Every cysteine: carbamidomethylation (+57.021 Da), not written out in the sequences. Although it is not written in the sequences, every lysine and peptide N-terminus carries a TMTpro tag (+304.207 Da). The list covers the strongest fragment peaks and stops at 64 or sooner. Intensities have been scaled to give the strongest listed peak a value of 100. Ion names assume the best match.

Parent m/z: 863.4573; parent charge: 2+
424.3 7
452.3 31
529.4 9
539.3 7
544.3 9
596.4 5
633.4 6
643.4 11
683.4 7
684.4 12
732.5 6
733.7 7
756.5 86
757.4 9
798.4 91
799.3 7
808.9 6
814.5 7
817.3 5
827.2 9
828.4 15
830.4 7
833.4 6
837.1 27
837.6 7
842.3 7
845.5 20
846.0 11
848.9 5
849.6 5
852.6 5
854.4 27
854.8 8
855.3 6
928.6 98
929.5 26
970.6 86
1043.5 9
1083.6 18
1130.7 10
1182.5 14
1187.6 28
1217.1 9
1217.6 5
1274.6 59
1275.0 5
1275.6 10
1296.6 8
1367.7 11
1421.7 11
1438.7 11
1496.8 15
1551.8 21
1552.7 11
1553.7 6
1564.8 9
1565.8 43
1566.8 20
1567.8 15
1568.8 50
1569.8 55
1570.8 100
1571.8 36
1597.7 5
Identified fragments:
544.3 → y5
643.4 → y6 +V
756.5 → y7 +I
928.6 → y9 +GD
1043.5 → y10 +D
1130.7 → y11 +S
1187.6 → y12 +G
1274.6 → y13 +S
452.3 → b1 +F
539.3 → b2 +S
596.4 → b3 +G
683.4 → b4 +S
798.4 → b5 +D
970.6 → b7 +GD
1083.6 → b8 +I
1182.5 → b9 +V
1296.6 → b10 +N
1367.7 → b11 +A
1438.7 → b12 +A
1551.8 → b13 +I
837.6 → b6-H2O
1421.7 → b12-NH3
424.3 → a1
757.4 → y7 M+1
799.3 → b5 M+1
929.5 → y9 M+1
1552.7 → b13 M+1
Candidate peptides:
1. FSGSDGDIVNAAIR | 99%
Mods: only the fixed ones; Calculated mass: 1724.9018 Da; Share of listed intensity explained: 54%; Source protein: Tricorn protease homolog (KY5_2665c, A0A291Q885); Peptide ends: one end was not made by the enzyme; Residues whose order the peaks leave open: G6-D7

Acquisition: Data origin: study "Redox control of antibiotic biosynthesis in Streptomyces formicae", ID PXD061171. Species sampled: Streptomyces formicae. Conditions of this sample: material: whole-cell biomass; medium: SFM agar; time: 5 days growth. Protease for the digest: trypsin. Measured on Orbitrap Eclipse (CID). Low-resolution MS/MS; allow 0.5 m/z on fragment masses.